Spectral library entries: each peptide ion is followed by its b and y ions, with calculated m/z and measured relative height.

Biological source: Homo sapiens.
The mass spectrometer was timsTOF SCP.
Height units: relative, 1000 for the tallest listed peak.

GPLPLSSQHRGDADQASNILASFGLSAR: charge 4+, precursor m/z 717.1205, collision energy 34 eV
325.68 550 [y6 2+]
365.22 367 [b4]
446.27 728 [y4]
461.26 923 [y9 2+]
503.29 1000 [y5]
650.36 349 [y6]
652.37 331 [b7]
716.35 521 [b14 2+]
737.39 746 [y7]
780.38 533 [b15 2+]
808.43 562 [y8]
815.90 491 [b16 2+]
868.43 539 [y17 2+]
916.44 574 [b18 2+]
921.52 704 [y9]
972.98 402 [b19 2+]
1034.60 254 [y10]
1065.04 485 [b21 2+]
1108.56 461 [b22 2+]

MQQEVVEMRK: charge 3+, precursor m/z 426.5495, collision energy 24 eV
331.69 744 [y5 2+]
388.16 752 [b3]
434.25 969 [y3]
445.74 1000 [y7 2+]
509.77 969 [y8 2+]
517.21 706 [b4]
563.30 542 [y4]
616.28 798 [b5]
662.37 604 [y5]
715.34 612 [b6]
761.43 465 [y6]
890.48 566 [y7]
1018.53 70 [y8]

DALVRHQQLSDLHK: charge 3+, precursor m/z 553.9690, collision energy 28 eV
284.17 664 [y2]
397.26 1000 [y3]
410.72 854 [b7 2+]
474.75 715 [b8 2+]
632.33 869 [b11 2+]
692.38 467 [b6]
737.42 861 [y12 2+]

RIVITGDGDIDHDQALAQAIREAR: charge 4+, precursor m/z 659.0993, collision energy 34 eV
246.16 706 [y2]
369.26 345 [b3]
457.76 484 [y8 2+]
482.34 349 [b4]
514.30 329 [y9 2+]
531.30 194 [y4]
549.82 415 [y10 2+]
578.30 322 [b11 2+]
613.85 430 [y11 2+]
640.41 322 [b6]
646.83 422 [b12 2+]
671.37 1000 [y12 2+]
704.35 542 [b13 2+]
739.89 496 [y13 2+]
755.44 291 [b7]
768.38 407 [b14 2+]
797.41 655 [y14 2+]
803.89 205 [b15 2+]
895.96 275 [b17 2+]
911.46 209 [y16 2+]
914.52 314 [y8]
927.49 322 [b9]